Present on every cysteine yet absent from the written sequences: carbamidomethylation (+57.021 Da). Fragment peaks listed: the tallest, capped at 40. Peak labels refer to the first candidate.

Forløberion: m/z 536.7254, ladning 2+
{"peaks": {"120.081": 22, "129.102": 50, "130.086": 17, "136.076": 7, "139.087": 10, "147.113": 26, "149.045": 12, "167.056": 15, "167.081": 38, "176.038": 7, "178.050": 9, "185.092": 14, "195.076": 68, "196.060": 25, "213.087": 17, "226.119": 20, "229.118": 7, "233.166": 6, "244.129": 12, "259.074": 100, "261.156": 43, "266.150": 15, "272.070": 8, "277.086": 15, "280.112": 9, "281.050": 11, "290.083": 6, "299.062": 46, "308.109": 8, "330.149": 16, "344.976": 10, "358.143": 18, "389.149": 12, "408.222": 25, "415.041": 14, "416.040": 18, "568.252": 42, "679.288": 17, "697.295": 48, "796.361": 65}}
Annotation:
147.11	y1 +K
261.16	y2 +N
408.22	y3 +F
568.25	y4 +C
697.30	y5 +E
796.36	y6 +V
277.09	b2 +EM(+15.99)
129.10	y1-H2O
130.09	y1-NH3
244.13	y2-NH3
679.29	y5-H2O
213.09	b2-CH4SO
259.07	b2-H2O
358.14	b3-H2O
229.12	internal VE
389.15	internal VEC
120.08	Imm-F
Sequence: EM(+15.99)VECFNK [very strong, 99%]
Theoretical neutral mass: 1071.4365 Da | Share of listed intensity explained: 58% | Protein's organism: Homo sapiens | Precursor neutral mass: 1071.436 Da

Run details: Sample origin: Homo sapiens. Kidney biopsies from children and adults with idiopathic nephrotic syndrome, classified as minimal change disease or focal segmental glomerulosclerosis across three age groups, were laser-microdissected into glomeruli and tubulointerstitium and analysed by label-free proteomics. The aim was to find proteomic patterns related to histological pattern and age. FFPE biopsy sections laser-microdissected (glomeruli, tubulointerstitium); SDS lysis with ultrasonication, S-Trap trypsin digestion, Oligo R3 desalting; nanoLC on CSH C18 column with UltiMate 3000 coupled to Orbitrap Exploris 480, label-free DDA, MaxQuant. Sample conditions: material: laser-microdissected kidney biopsy tissue (FFPE); clinical group: idiopathic nephrotic syndrome. Cleaved with trypsin. Which instrument and fragmentation? Orbitrap Exploris 480 and HCD.